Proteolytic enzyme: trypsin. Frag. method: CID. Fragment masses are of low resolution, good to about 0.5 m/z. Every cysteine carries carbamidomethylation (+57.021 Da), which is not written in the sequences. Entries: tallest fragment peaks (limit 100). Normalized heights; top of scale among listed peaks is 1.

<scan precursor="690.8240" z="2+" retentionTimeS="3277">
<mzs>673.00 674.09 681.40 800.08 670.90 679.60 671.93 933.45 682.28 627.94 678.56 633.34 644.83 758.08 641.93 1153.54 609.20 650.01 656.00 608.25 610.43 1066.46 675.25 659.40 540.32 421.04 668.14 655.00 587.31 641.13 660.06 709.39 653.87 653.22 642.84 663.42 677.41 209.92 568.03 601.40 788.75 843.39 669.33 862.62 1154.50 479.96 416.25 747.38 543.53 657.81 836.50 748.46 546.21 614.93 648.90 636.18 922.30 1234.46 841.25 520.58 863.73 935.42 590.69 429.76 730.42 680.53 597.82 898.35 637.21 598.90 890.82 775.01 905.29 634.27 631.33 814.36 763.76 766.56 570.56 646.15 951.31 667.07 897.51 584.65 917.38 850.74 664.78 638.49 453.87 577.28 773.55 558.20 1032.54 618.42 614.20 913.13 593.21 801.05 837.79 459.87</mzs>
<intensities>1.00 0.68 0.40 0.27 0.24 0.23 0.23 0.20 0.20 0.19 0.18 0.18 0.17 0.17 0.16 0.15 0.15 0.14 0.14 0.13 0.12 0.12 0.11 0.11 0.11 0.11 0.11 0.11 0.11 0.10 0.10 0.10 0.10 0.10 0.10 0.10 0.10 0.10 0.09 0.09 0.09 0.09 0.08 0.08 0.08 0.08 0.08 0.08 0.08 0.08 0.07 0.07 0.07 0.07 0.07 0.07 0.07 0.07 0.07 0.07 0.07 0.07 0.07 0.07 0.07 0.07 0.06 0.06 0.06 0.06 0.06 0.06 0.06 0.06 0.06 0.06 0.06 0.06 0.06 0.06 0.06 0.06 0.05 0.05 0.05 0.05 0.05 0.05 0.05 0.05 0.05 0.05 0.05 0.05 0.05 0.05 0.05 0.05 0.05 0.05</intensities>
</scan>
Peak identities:
633.34,y6
747.38,y7
935.42,y9
1066.46,y10
1153.54,y11
1032.54,b10
1234.46,b12
843.39,b8-H2O
681.40,prec-H2O++
1154.50,y11 isotope
Possible identities:
1) NLSMGMNLGNMAK, 90%
Elemental formula: C55H97N17O18S3 | Calculated monoisotopic mass: 1379.6360 Da | Intensity explained: 12% | Order taken from the database: N1-L2, G5-M6, L8-N10, M11-A12